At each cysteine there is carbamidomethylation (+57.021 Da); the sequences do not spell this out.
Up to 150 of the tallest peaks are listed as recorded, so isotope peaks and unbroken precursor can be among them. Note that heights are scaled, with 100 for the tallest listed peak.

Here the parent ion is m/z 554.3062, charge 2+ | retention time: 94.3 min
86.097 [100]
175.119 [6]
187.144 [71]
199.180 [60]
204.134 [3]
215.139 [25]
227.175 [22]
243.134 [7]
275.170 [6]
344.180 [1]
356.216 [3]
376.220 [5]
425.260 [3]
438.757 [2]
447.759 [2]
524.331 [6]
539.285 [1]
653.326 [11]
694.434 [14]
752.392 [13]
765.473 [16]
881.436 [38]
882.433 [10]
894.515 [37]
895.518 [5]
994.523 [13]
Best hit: ILEVNYTAGK
How sure: confident
Mods: none; Monoisotopic mass: 1106.5972 Da; Precursor mass error: +0.6 ppm; Bonds covered: 8 of 9; Protein match: Uncharacterized protein (PP_3699, Q88GM2); Protein positions: 226-235; Order taken from the database: G9-K10
Explained peaks:
86.097: immonium L/I
199.180: a2
881.436: y8
227.175: b2
994.523: y9
752.392: y7
653.326: y6
882.433: y8 13C
243.134: internal LE
275.170: y3
376.220: y4
356.216: b3
204.134: y2
539.285: y5
Probable co-eluting peptide: TIEAGLVIHR [z=2] - y1 175.119, b2 215.139, b3 344.180, y3 425.260, y4 524.331, y6 694.434, y7 765.473, y8 894.515

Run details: organism=Pseudomonas putida KT2440. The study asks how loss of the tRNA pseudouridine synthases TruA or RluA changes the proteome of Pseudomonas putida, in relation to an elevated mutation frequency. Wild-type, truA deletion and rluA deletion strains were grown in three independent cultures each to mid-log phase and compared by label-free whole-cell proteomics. Experimental condition: strain: PaW85 (KT2440 isogenic); material: whole cells; genotype: wild type; medium: M9 glucose + casamino acids; time: mid-log phase. The enzyme used for digestion was trypsin. Measurements were performed with LTQ Orbitrap XL as the instrument.